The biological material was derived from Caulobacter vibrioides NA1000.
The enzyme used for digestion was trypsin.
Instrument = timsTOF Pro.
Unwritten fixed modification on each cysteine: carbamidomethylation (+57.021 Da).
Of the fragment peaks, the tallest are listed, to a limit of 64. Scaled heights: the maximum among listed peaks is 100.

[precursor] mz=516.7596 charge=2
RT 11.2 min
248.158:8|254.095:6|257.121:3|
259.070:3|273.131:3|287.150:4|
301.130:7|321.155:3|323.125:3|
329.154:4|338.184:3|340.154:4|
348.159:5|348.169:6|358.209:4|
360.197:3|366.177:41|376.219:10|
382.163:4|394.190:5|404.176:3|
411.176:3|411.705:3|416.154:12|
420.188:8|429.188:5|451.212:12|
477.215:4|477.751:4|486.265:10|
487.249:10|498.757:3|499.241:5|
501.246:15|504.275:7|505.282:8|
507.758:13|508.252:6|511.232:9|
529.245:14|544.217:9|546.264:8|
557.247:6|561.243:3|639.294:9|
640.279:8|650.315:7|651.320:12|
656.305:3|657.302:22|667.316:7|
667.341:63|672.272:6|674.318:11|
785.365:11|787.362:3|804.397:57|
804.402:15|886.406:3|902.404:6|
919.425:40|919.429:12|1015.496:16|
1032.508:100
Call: LDHYQQTK, 99%
Elemental formula: C45H69N13O15
Error: +1.0 ppm
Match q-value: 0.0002
Protein match: Aldehyde dehydrogenase (CCNA_03695, A0A0H3CCV8)
Position in protein: 485-492
Taxon: Caulobacter vibrioides
Measured neutral mass: 1031.505 Da
Cleavage: one end was not made by the enzyme
Order not fixed by the main ion series: none
Peak labels:
248.158:8 "y_2"|254.095:6 "?"|257.121:3 "?"|
259.070:3 "?"|273.131:3 "?"|287.150:4 "?"|
301.130:7 "int HY"|321.155:3 "?"|323.125:3 "?"|
329.154:4 "b_5++"|338.184:3 "a_3"|340.154:4 "?"|
348.159:5 "?"|348.169:6 "b_3-H2O"|358.209:4 "y_3-H2O"|
360.197:3 "?"|366.177:41 "b_3"|376.219:10 "y_3"|
382.163:4 "?"|394.190:5 "y_6-NH3++"|404.176:3 "?"|
411.176:3 "?"|411.705:3 "?"|416.154:12 "int DHY"|
420.188:8 "int YQQ"|429.188:5 "int HYQ"|451.212:12 "y_7-H2O++"|
477.215:4 "?"|477.751:4 "?"|486.265:10 "y_4-H2O"|
487.249:10 "y_4-NH3"|498.757:3 "?"|499.241:5 "?"|
501.246:15 "a_4"|504.275:7 "y_4"|505.282:8 "?"|
507.758:13 "parent-H2O++"|508.252:6 "parent-NH3++"|511.232:9 "b_4-H2O"|
529.245:14 "b_4"|544.217:9 "int DHYQ"|546.264:8 "?"|
557.247:6 "int HYQQ"|561.243:3 "?"|639.294:9 "b_5-H2O"|
640.279:8 "b_5-NH3"|650.315:7 "y_5-NH3"|651.320:12 "?"|
656.305:3 "?"|657.302:22 "b_5"|667.316:7 "?"|
667.341:63 "y_5"|672.272:6 "?"|674.318:11 "?"|
785.365:11 "b_6"|787.362:3 "?"|804.397:57 "?"|
804.402:15 "y_6"|886.406:3 "b_7"|902.404:6 "y_7-NH3"|
919.425:40 "y_7"|919.429:12 "?"|1015.496:16 "?"|
1032.508:100 "parent"